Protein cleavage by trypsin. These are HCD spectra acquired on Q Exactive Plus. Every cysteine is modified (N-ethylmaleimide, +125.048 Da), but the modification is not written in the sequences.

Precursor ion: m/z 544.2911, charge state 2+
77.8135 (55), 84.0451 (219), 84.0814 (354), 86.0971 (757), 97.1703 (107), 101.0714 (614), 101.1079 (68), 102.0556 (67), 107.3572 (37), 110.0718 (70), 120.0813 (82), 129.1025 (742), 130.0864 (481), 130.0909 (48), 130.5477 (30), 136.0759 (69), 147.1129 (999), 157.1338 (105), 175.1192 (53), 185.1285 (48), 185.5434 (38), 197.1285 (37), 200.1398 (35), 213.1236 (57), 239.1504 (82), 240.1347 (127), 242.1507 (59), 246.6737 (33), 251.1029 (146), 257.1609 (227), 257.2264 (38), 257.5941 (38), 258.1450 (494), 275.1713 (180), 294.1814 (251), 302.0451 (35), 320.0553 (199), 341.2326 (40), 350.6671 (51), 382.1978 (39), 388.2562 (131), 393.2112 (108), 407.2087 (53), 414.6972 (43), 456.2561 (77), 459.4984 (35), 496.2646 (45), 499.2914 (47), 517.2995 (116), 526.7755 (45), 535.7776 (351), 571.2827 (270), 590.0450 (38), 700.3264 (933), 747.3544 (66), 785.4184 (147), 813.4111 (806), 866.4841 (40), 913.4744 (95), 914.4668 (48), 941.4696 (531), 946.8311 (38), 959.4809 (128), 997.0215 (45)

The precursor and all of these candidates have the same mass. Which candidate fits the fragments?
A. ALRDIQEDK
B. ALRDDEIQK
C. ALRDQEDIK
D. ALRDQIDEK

Candidate B, ALRDDEIQK. Matched b and y ions per candidate: 6 for A, 14 for B, 7 for C and 6 for D.

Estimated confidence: 0.99
Fragment assignments:
imm(E-H2O) 84.0451
imm(K-NH3) 84.0814
imm(L/I) 86.0971
imm(Q) 101.0714
imm(K) 101.1079
imm(E) 102.0556
y1-H2O 129.1025
y1-NH3 130.0864
y1 147.1129
a2 157.1338
b2 185.1285
int(IQ) 242.1507
y2-H2O 257.1609
y2-NH3 258.1450
y2 275.1713
b3 341.2326
b6++ 350.6671
y3 388.2562
b7++ 407.2087
b4 456.2561
y4-H2O 499.2914
y4 517.2995
precursor-NH3++ 535.7776
b5 571.2827
b6 700.3264
y6 747.3544
a7 785.4184
b7 813.4111
a8 913.4744
b8 941.4696